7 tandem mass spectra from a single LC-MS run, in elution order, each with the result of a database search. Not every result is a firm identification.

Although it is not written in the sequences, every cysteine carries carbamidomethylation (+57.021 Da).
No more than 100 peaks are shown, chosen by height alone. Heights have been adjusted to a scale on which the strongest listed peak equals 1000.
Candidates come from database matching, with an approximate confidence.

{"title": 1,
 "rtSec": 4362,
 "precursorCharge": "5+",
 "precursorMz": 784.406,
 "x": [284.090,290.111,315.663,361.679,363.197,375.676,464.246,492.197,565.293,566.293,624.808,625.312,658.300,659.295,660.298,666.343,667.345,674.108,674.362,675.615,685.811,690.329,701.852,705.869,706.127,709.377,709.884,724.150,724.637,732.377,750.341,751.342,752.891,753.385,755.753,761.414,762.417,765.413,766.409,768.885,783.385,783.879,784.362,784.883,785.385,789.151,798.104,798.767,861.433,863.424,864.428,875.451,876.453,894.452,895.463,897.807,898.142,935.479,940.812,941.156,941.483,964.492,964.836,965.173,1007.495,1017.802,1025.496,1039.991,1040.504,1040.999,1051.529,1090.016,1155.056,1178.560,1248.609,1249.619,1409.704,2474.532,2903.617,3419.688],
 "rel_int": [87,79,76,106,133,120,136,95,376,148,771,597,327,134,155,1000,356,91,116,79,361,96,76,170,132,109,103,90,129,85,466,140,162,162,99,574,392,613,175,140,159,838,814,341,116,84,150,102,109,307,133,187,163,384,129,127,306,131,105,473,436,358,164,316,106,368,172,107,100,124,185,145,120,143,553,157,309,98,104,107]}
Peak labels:
363.197 y3 +STR
464.246 y4 +T
565.293 y5 +T
666.343 y6 +T
765.413 y7 +V
894.452 y8 +E
1025.496 y9 +M
709.377 b13(2+)
752.891 b14(2+) +S
798.104 b22(3+)
897.807 b26(3+)
940.812 b27(3+) +E
964.492 b28(3+) +A
1007.495 y9-H2O
566.293 y5+i
667.345 y6+i
709.884 b13(2+)+i
895.463 y8+i
898.142 b26(3+)+i
Proposed peptides:
1. TYKTDRPVNSAALSPIKDHVVVGGGQEAMEVTTTSTR at M+2 | probable, 90%
Modified residues: none | Backbone bonds with an ion: 12 of 36 | Source protein: Eukaryotic translation initiation factor 3 subunit I (v1g239264, A7RM20)

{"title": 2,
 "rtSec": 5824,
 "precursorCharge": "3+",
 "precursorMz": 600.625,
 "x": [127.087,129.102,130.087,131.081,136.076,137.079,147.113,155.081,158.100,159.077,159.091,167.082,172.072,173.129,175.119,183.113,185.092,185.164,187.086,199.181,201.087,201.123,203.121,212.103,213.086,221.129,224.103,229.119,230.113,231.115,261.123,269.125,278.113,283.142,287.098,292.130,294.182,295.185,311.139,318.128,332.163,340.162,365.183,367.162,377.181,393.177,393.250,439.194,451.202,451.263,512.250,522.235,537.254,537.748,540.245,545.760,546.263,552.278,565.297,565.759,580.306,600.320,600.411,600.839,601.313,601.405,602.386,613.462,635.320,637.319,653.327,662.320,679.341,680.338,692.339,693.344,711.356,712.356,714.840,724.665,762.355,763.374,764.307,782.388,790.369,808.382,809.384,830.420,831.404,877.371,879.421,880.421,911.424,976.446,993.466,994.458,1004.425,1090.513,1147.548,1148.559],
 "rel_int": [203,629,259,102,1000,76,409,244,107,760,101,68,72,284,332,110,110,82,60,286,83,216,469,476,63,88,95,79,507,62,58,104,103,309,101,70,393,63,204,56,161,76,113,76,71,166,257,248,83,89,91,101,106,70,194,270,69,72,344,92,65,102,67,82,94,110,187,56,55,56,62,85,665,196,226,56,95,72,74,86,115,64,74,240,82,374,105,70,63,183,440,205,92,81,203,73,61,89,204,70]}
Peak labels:
147.113 y1 +K
294.182 y2 +F
393.250 y3 +V
565.297 y5 +GN(+0.98)
679.341 y6 +N
808.382 y7 +E
879.421 y8 +A
993.466 y9 +N
1090.513 y10 +P
545.760 y10(2+)
1147.548 y11 +G
159.077 b2 +TG
230.113 b3 +A
393.177 b4 +Y
540.245 b5 +F
653.327 b6 +L
129.102 y1-H2O
130.087 y1-NH3
662.320 y6-NH3
790.369 y7-H2O
976.446 y9-NH3
537.254 y10-NH3(2+)
565.759 y11-NH3(2+)
212.103 b3-H2O
522.235 b5-H2O
635.320 b6-H2O
692.339 b7-H2O
131.081 a2
365.183 a4
512.250 a5
127.087 int GP-CO
155.081 int GP
172.072 int NG
201.087 int AE
269.125 int GPN
283.142 int PNA
287.098 int NGN(+0.98)
292.130 int GAY
311.139 int YF
340.162 int GPNA
136.076 Imm-Y
137.079 Imm-Y+i
231.115 b3+i
295.185 y2+i
546.263 y10(2+)+i
693.344 b7-H2O+i
809.384 y7+i
880.421 y8+i
1148.559 y11+i
Proposed peptides:
1. TGAYFLGPNAENGN(+0.98)VFK | probable, 95%
Modified residues: deamidation on N14 | Backbone bonds with an ion: 14 of 16 | Source protein: Uncharacterized protein (NEMVEDRAFT_v1g208016, A7S7J3)

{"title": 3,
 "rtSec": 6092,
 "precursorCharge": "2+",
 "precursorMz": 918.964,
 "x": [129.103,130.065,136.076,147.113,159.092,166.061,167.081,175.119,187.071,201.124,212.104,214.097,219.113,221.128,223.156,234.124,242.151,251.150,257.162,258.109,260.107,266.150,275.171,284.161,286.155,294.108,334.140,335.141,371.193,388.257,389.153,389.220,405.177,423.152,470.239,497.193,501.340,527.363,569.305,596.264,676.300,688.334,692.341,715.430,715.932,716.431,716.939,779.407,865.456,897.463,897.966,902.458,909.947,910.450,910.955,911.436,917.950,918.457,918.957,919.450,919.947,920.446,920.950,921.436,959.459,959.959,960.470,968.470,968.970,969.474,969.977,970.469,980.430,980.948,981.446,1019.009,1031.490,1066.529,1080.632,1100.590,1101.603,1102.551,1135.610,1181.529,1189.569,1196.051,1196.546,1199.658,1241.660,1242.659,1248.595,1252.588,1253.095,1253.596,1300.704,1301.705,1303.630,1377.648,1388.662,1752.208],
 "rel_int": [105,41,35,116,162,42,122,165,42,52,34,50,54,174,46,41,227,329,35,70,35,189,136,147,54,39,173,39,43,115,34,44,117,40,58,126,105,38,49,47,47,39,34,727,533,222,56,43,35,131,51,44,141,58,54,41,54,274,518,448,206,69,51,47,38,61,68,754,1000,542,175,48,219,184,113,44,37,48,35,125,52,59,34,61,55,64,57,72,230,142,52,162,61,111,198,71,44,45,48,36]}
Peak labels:
147.113 y1 +K
275.171 y2 +Q
388.257 y3 +I
501.340 y4 +L
1100.590 y9
1199.658 y10 +V
1300.704 y11 +T
187.071 b2 +GE
334.140 b3 +F
405.177 b4 +A
129.103 y1-H2O
257.162 y2-H2O
909.947 precursor-NH3(2+)
335.141 b3+i
910.450 precursor-NH3(2+)+i
910.955 precursor-NH3(2+)+2i
1101.603 y9+i
1301.705 y11+i
Proposed peptides:
1. GEFAMTVDDQQLLIQK at M+1 | confident, 99%
Modified residues: none | Backbone bonds with an ion: 10 of 15 | Source protein: Glycine--tRNA ligase (NEMVEDRAFT_v1g162025, A7RRU7)

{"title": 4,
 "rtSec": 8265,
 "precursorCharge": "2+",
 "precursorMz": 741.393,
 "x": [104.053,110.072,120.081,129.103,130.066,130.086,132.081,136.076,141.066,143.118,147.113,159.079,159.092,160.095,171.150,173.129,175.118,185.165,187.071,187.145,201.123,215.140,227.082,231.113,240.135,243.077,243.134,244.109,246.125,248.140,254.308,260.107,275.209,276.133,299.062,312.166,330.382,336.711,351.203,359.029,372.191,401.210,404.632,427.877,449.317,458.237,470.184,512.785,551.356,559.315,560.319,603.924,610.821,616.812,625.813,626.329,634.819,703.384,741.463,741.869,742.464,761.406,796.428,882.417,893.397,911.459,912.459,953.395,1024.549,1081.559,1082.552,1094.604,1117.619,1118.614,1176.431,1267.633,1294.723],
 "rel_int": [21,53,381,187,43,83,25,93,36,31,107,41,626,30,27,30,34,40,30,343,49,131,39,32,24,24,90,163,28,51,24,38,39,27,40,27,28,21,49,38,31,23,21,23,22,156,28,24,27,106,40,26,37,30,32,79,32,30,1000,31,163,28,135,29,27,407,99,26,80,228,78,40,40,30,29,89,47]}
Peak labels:
147.113 y1 +K
351.203 y3 +GF
626.329 y6 +GAF
796.428 y8 +GL
911.459 y9 +N(+0.98)
1024.549 y10 +I
512.785 y10(2+)
1081.559 y11 +G
1267.633 y12 +W
215.140 b2 +TL
401.210 b3 +W
458.237 b4 +G
129.103 y1-H2O
130.086 y1-NH3
625.813 y12-NH3(2+)
187.145 a2
244.109 int WG
276.133 int GAF
120.081 Imm-F
159.092 Imm-W
160.095 Imm-W+i
912.459 y9+i
Proposed peptides:
1. TLWGIN(+0.98)GLGAFGFK | confident, 99%
Modified residues: deamidation on N6 | Backbone bonds with an ion: 8 of 13 | Source protein: 3'(2'),5'-bisphosphate nucleotidase 1 (NEMVEDRAFT_v1g210710, A7SDS6)

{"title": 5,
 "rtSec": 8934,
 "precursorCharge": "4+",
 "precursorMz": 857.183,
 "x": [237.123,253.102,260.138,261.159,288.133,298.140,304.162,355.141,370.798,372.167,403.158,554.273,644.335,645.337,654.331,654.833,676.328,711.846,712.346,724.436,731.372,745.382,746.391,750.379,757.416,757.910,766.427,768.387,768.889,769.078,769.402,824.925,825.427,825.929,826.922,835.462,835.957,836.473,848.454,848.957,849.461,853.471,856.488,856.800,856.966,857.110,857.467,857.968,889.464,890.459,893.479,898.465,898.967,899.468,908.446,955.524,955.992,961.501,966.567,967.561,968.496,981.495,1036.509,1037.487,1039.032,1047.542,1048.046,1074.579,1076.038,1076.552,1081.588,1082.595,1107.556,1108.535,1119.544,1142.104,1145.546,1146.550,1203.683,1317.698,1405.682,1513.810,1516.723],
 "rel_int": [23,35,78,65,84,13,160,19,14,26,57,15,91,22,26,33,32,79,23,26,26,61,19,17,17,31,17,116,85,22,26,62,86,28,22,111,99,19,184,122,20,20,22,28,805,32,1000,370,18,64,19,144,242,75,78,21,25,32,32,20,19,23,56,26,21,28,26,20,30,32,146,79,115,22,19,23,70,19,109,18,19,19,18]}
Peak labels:
304.162 y2 +ER
644.335 y5 +PKD
745.382 y6 +T
908.446 y7 +Y
1036.509 y8 +Q
554.273 y9(2+) +A
654.331 y11(2+) +SL
711.846 y12(2+) +D
768.387 y13(2+) +L
824.925 y14(2+) +I
898.465 y15(2+) +F
1047.542 y18(2+) +GQI
1145.546 b10
1516.723 b13 +WGQ
889.464 y15-H2O(2+)
1039.032 y18-NH3(2+)
372.167 int WGQ
645.337 y5+i
654.833 y11(2+)+i
712.346 y12(2+)+i
746.391 y6+i
768.889 y13(2+)+i
825.427 y14(2+)+i
825.929 y14(2+)+2i
898.967 y15(2+)+i
899.468 y15(2+)+2i
1048.046 y18(2+)+i
1146.550 b10+i
Proposed peptides:
1. LLTALNECTEWGQIFILDSLAQYTPKDER at M+1 | confident, 98%
Modified residues: only the fixed ones | Backbone bonds with an ion: 14 of 28 | Source protein: AP complex subunit beta (NEMVEDRAFT_v1g190491, A7SJK8)

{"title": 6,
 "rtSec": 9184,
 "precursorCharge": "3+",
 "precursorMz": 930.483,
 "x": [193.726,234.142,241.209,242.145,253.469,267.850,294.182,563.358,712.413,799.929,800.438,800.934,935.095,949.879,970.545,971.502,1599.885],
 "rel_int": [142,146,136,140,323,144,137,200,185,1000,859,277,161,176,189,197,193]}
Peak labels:
294.182 y2 +FK
563.358 y5 +GLV
970.545 y8 +YIM
799.929 y14(2+)
Proposed peptides:
1. IQAGQNSLYNTPPTYGIYIMGLVFK at M+1 | possible, 50%
2. anything else | possible, 50%

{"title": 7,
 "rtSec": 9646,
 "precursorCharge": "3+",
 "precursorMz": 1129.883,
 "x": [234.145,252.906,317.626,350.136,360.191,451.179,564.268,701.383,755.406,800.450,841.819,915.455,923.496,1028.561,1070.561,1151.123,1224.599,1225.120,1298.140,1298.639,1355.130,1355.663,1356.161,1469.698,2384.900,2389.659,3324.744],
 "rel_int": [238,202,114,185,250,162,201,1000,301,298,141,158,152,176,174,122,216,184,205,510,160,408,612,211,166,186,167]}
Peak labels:
234.145 y2 +SK
701.383 y6
800.450 y7 +V
1028.561 y9 +LD
1224.599 y21(2+)
1298.140 y22(2+) +F
1469.698 y25(2+) +DID
564.268 b5
360.191 b3-H2O
350.136 int YAD
451.179 int TYAD
1298.639 y22(2+)+i
Proposed peptides:
1. ITYADIDFFCFFN(+0.98)GFINSGKLDVPEQLSK at M+1 | likely, 75%
2. ITYADIDFFCFFNGFIN(+0.98)SGKLDVPEQLSK at M+1 | unlikely, 10%
Source protein: Glutathione transferase (NEMVEDRAFT_v1g192646, A7SR87)

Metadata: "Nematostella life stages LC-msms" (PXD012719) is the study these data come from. Species sampled: Nematostella vectensis. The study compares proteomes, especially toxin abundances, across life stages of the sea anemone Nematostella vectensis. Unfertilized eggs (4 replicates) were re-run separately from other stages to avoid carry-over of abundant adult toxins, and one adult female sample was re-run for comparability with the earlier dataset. Proteolysis: trypsin. Tandem mass spectra were obtained on Q Exactive by means of HCD fragmentation.